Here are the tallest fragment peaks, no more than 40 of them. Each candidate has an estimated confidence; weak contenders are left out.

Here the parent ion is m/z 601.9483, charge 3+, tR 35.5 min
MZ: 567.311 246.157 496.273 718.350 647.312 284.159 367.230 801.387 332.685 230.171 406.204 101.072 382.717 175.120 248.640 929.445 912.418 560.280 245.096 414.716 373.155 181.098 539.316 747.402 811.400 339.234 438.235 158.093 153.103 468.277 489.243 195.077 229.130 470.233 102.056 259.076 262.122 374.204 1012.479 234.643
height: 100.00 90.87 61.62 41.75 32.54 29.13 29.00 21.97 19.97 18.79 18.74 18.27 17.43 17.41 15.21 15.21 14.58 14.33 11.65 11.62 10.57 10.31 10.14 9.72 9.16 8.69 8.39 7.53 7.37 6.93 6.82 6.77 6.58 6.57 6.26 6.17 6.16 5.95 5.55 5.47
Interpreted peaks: {"175.12": "y1 +R", "246.16": "y2 +A", "181.10": "y3++ +D", "489.24": "y4 +Q", "560.28": "y5 +A", "647.31": "y6 +S", "718.35": "y7 +A", "367.23": "b1 +(+229.16)-H", "496.27": "b2 +E", "248.64": "b2++", "567.31": "b3 +A", "284.16": "b3++", "332.69": "b4++ +P", "811.40": "b5 +M(+15.99)", "406.20": "b5++", "470.23": "b6++ +Q", "158.09": "y1-NH3", "229.13": "y2-NH3", "801.39": "y8-CH4SO", "929.45": "y9-CH4SO", "747.40": "b5-CH4SO", "339.23": "a1", "468.28": "a2", "539.32": "a3", "245.10": "internal-PM(+15.99)", "373.16": "internal-PM(+15.99)Q", "101.07": "Imm-Q", "102.06": "Imm-E", "230.17": "intact tag"}
Match: (+229.16)-HEAPM(+15.99)QM(+15.99)ASAQDAR
How sure: 99%
Molecular formula: C69[13C]4H119N22[15N]O26S2
Theoretical neutral mass: 1802.8243 Da
Organism: Mus musculus
Measured neutral mass: 1802.823 Da
Residues whose order the peaks leave open: none

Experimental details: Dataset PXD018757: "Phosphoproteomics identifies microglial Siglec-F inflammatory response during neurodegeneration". The biological material was derived from Mus musculus. The sample: method: TMT labelled, phosphopeptide enrichment, LC-MS/MS. Proteolysis: trypsin. Spectra were acquired by HCD fragmentation.